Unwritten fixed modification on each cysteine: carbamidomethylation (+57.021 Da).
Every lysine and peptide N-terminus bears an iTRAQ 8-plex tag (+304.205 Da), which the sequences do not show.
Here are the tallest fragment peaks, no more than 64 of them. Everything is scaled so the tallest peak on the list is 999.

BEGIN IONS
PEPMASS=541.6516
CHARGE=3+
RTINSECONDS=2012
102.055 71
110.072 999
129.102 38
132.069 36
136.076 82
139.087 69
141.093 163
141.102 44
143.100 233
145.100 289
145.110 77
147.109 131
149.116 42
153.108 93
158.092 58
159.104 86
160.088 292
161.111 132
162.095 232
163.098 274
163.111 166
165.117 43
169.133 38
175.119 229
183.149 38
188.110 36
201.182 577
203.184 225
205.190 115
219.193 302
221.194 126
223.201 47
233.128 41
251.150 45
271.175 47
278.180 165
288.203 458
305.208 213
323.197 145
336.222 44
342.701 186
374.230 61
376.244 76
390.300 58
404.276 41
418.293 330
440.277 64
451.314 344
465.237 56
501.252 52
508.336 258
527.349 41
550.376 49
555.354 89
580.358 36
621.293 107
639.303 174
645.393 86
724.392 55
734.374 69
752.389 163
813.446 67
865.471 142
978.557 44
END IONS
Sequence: CSSILLHGK, confident
Modified residues: only the fixed ones
Chemical formula: C57[13C]14H123N19[15N]2O19S
Error: -6.5 ppm
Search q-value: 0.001
From protein: Sodium/potassium-transporting ATPase subunit alpha-1 (ATP1A1, P05023)
Position in protein: 518-526
Taxon: Homo sapiens
Measured neutral mass: 1621.933 Da
Assigned peaks: {"451.31": "y1", "508.34": "y2", "645.39": "y3", "323.20": "y3++", "465.24": "b1", "639.30": "b3", "752.39": "b4", "865.47": "b5", "978.56": "b6", "621.29": "b3-H2O", "734.37": "b4-H2O", "724.39": "a4", "110.07": "imm(H)", "305.21": "intact tag"}

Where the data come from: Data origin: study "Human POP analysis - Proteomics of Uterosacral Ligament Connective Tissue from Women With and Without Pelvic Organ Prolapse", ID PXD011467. Sample species: Homo sapiens. Conditions of this sample: material: uterosacral ligament connective tissue. Digestion of the proteins employed trypsin. The spectra were recorded on Q Exactive.